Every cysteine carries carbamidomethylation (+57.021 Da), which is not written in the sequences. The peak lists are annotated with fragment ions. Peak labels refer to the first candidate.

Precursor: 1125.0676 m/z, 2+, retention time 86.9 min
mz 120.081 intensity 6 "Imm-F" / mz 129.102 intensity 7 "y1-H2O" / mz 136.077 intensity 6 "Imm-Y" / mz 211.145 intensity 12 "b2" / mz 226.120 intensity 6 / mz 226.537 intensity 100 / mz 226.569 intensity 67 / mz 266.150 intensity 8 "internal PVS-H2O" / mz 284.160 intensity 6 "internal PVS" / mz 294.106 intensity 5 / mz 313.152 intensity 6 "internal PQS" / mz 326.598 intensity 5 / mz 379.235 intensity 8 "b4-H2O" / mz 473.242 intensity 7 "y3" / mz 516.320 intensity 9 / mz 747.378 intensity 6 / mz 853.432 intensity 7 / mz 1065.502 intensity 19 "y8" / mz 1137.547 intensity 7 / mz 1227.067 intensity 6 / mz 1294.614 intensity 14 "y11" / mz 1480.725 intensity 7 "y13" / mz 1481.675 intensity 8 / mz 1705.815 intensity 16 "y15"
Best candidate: LPVSFPQSVGTAPAFYNYYK - probable
Chemical formula: C109H153N23O29
Error: +0.1 ppm
Bond coverage: 6 of 19
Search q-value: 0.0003

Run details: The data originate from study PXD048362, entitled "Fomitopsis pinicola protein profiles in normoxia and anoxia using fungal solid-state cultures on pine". Organism(s): Fomitopsis pinicola. The protease used was trypsin. Spectrometer: Orbitrap Exploris 480.